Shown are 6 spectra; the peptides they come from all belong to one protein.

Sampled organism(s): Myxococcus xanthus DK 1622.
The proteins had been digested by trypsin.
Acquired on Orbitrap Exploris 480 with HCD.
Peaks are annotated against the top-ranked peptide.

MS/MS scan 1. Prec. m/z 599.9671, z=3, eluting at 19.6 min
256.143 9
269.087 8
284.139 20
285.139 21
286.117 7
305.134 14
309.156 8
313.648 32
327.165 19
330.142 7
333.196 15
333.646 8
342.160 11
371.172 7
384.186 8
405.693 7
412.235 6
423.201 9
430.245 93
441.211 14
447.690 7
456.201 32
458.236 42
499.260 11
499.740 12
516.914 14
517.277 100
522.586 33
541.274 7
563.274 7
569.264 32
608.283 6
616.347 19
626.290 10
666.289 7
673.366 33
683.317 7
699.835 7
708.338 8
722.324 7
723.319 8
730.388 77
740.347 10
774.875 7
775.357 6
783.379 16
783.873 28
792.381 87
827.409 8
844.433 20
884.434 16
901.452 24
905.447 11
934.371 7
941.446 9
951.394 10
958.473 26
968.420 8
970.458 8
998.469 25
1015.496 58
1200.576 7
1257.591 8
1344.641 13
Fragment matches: 333.196: y2 +WK | 430.245: y3 +P | 517.277: y4 +S | 616.347: y5 +V | 673.366: y6 +G | 730.388: y7 +G | 844.433: y8 +N | 901.452: y9 +G | 958.473: y10 +G | 1015.496: y11 +G | 1200.576: y13 +GQ | 1257.591: y14 +G | 1344.641: y15 +S | 708.338: y16 2+ +A | 792.381: y18 2+ +PA | 412.235: y3-H2O | 827.409: y8-NH3 | 884.434: y9-NH3 | 941.446: y10-NH3 | 998.469: y11-NH3 | 499.740: y11-NH3 2+ | 563.274: y12-H2O 2+ | 783.379: y18-H2O 2+ | 783.873: y18-NH3 2+ | 256.143: internal-PW-CO | 284.139: internal-PW | 327.165: internal-PAAS | 330.142: internal-SGGQ | 371.172: internal-SPW | 384.186: internal-PAASG | 441.211: internal-PAASGG
Peptide: TLPAASGGQGGGNGGVSPWK - 0.99

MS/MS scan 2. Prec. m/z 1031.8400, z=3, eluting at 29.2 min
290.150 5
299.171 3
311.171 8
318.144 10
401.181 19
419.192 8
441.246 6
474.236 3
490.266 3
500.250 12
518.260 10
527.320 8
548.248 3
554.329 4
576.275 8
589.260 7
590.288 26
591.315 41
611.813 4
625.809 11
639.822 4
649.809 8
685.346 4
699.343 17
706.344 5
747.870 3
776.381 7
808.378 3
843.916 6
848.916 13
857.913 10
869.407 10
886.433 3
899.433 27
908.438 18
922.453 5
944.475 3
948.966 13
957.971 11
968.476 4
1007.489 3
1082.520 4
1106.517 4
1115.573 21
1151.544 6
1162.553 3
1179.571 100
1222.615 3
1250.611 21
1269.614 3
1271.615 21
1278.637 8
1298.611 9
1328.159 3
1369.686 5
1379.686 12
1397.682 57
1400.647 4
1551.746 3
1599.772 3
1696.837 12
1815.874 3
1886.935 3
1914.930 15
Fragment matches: 591.315: y5 | 706.344: y6 +D | 869.407: y7 +Y | 968.476: y8 +V | 1082.520: y9 +N | 1179.571: y10 +P | 590.288: y10 2+ | 1278.637: y11 +V | 639.822: y11 2+ | 1379.686: y12 +T | 1599.772: y14 +GY | 1696.837: y15 +P | 848.916: y15 2+ | 922.453: y16 2+ +F | 311.171: b4 | 1007.489: b10 | 1151.544: b12 +SG | 576.275: b12 2+ | 1250.611: b13 +V | 625.809: b13 2+ | 1397.682: b14 +F | 699.343: b14 2+ | 747.870: b15 2+ +P | 1551.746: b16 +G | 776.381: b16 2+ | 857.913: b17 2+ +Y | 1815.874: b18 +T | 908.438: b18 2+ | 1914.930: b19 +V | 957.971: b19 2+ | 527.320: y5-CH4SO | 1115.573: y10-CH4SO | 1162.553: y10-NH3 | 899.433: b18-H2O 2+ | 948.966: b19-H2O 2+ | 1222.615: a13 | 1369.686: a14 | 1886.935: a19 | 318.144: internal-PGY | 419.192: internal-PGYT | 474.236: internal-PNVY | 518.260: internal-PGYTV | 589.260: internal-PNVYD
Peptide: VPGGPNVRDDSGVFPGYTVPNVYDPM(ox)ISK - 0.99

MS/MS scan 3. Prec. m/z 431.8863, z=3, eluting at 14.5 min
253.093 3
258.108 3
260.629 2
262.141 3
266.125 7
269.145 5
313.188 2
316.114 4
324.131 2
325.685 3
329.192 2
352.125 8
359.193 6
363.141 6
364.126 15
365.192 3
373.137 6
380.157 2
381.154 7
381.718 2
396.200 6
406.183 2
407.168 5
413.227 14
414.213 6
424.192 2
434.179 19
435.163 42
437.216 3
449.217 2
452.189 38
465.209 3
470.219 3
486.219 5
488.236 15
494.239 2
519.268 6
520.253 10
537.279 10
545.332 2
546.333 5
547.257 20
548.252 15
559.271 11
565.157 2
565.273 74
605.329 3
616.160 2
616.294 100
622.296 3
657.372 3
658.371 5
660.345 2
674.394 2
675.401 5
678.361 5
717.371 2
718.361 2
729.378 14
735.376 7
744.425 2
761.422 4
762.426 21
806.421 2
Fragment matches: 359.193: y3 +DPK | 488.236: y4 +E | 559.271: y5 +A | 616.294: y6 +G | 729.378: y7 +L | 365.192: y7 2+ | 266.125: b2 +QH | 381.154: b3 +D | 452.189: b4 +A | 565.273: b5 +L | 678.361: b6 +L | 735.376: b7 +G | 806.421: b8 +A | 363.141: b3-H2O | 364.126: b3-NH3 | 434.179: b4-H2O | 435.163: b4-NH3 | 547.257: b5-H2O | 548.252: b5-NH3 | 660.345: b6-H2O | 717.371: b7-H2O | 424.192: a4 | 537.279: a5 | 253.093: internal-HD | 258.108: internal-GAE | 316.114: internal-AED | 324.131: internal-HDA | 373.137: internal-GAED | 437.216: internal-HDAL
Peptide: QHDALLGAEDPK - 0.99

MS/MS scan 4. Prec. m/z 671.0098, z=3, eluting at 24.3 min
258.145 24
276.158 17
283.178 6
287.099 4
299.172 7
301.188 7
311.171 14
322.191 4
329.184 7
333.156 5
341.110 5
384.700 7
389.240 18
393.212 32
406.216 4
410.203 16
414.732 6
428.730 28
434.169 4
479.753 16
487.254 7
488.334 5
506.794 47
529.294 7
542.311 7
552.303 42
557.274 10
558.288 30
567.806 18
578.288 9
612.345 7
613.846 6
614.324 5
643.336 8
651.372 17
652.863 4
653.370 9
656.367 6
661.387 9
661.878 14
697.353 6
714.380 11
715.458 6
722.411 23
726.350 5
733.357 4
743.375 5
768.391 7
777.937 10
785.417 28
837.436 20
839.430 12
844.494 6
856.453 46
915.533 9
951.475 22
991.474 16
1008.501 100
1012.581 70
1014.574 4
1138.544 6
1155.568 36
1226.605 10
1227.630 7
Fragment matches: 276.158: y2 +EK | 389.240: y3 +I | 552.303: y4 +Y | 651.372: y5 +V | 722.411: y6 +A | 837.436: y7 +D | 951.475: y8 +N | 1008.501: y9 +G | 1155.568: y10 +F | 578.288: y10 2+ | 1226.605: y11 +A | 487.254: b5 | 558.288: b6 +A | 785.417: b8 +LN | 393.212: b8 2+ | 856.453: b9 +A | 428.730: b9 2+ | 258.145: y2-H2O | 991.474: y9-NH3 | 1138.544: y10-NH3 | 768.391: b8-NH3 | 384.700: b8-NH3 2+ | 839.430: b9-NH3 | 287.099: internal-GND | 299.172: internal-ALN | 333.156: internal-NAF | 434.169: internal-FGND
Peptide: AAKSEALNAFGNDAVYIEK - 0.99

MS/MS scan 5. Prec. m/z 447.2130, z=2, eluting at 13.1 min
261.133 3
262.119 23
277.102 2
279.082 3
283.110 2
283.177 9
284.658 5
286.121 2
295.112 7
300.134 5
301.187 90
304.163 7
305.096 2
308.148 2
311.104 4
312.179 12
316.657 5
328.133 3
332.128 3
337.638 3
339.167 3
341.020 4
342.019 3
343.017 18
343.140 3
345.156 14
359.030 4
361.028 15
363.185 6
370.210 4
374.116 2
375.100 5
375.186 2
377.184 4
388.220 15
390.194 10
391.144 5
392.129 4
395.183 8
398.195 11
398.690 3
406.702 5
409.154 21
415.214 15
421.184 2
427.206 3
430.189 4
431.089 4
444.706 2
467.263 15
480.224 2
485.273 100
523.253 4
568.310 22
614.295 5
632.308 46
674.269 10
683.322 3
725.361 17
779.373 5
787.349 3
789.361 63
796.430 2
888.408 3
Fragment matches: 301.187: y3 +PGK | 388.220: y4 +S | 485.273: y5 +P | 632.308: y6 +M(ox) | 316.657: y6 2+ | 779.373: y7 +F | 390.194: y7 2+ | 262.119: b2 +NF | 409.154: b3 +M(ox) | 283.177: y3-H2O | 370.210: y4-H2O | 467.263: y5-H2O | 568.310: y6-CH4SO | 614.295: y6-H2O | 284.658: y6-CH4SO 2+ | 308.148: y6-NH3 2+ | 345.156: b3-CH4SO | 391.144: b3-H2O | 392.129: b3-NH3 | 415.214: p-CH4SO 2+ | 295.112: internal-FM(ox) | 332.128: internal-M(ox)PS | 339.167: internal-PSPG
Peptide: NFM(ox)PSPGK - 0.99

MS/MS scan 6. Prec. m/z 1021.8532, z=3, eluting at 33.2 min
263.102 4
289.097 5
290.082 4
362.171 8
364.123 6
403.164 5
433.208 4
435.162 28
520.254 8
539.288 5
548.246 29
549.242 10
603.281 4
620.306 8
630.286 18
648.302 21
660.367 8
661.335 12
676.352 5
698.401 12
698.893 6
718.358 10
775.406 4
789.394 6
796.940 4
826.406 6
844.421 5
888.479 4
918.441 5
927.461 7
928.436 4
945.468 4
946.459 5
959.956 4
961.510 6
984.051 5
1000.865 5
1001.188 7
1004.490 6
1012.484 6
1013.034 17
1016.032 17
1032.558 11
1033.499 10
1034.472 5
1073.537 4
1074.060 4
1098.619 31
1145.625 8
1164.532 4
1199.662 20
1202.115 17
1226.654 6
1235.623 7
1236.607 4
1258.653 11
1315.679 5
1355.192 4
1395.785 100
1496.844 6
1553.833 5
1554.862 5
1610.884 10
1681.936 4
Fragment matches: 539.288: y4 | 676.352: y5 +H | 775.406: y6 +V | 961.510: y8 +SV | 1032.558: y9 +A | 1145.625: y10 +L | 1016.032: y18 2+ | 1202.115: y22 2+ | 1258.653: y23 2+ +L | 364.123: b3 +(pyro)-QHD | 435.162: b4 +A | 548.246: b5 +L | 661.335: b6 +L | 718.358: b7 +G | 789.394: b8 +A | 918.441: b9 +E | 959.956: b18 2+ | 984.051: y18-CH4SO 2+ | 1226.654: y23-CH4SO 2+ | 520.254: a5
Peptide: (pyro)-QHDALLGAEDPKLSEM(ox)ALLASVVHTYQK - 0.99
Likely co-fragmented peptide: FDVAGGTPVTPIEVSGEVLR/2 at m/z 1022.04, with 263.102: b2 | 362.171: b3 | 433.208: b4 | 648.302: b7 | 660.367: y6 | 844.421: b9 | 888.479: y8 | 945.468: b10 | 1098.619: y10 | 1199.662: y11 | 1395.785: y13 | 1610.884: y16

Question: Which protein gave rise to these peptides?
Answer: Propionyl-CoA carboxylase, alpha subunit (pccA, Q1DDA2).

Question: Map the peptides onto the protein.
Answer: AAKSEALNAFGNDAVYIEK (185-203), NFMPSPGK (348-355), VPGGPNVRDDSGVFPGYTVPNVYDPMISK (361-389), QHDALLGAEDPK (445-456), QHDALLGAEDPKLSEMALLASVVHTYQK (445-472), TLPAASGGQGGGNGGVSPWK (479-498).

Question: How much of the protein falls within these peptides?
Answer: Residues covered: 104; residues in the protein: 505; coverage: 21%.